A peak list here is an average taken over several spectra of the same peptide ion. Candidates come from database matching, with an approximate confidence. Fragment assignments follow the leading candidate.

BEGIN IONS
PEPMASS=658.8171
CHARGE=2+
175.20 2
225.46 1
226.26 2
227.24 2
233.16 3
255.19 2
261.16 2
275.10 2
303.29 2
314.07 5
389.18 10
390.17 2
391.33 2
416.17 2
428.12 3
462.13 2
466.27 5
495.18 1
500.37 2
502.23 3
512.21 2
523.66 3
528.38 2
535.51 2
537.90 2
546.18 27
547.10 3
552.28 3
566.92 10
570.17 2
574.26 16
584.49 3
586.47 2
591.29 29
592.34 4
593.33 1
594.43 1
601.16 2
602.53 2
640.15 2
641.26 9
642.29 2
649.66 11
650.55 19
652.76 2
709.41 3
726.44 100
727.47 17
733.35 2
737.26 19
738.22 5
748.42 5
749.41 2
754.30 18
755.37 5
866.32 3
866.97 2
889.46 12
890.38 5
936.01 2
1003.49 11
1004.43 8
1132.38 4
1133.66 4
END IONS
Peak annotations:
175.20 → y1 +R
303.29 → y2 +Q
466.27 → y3 +Y
726.44 → y5 +YP
889.46 → y6 +Y
1003.49 → y7 +N
502.23 → y7++
566.92 → y8++ +E
314.07 → b3 +LAE
428.12 → b4 +N
591.29 → b5 +Y
754.30 → b6 +Y
546.18 → y4-NH3
709.41 → y5-NH3
574.26 → b5-NH3
737.26 → b6-NH3
649.66 → precursor-H2O++
547.10 → y4-NH3 M+1
592.34 → b5 M+1
727.47 → y5 M+1
738.22 → b6-NH3 M+1
755.37 → b6 M+1
890.38 → y6 M+1
1004.43 → y7 M+1
Best match: LAENYYPYQR [0.99]
PTMs: none
Elemental formula: C61H85N15O18
Intensity explained: 73%
Residues whose order the peaks leave open: L1-A2

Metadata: Origin (species): Plasmodium falciparum. Fragmented by CID. Fragment m/z values are accurate only to about 0.5.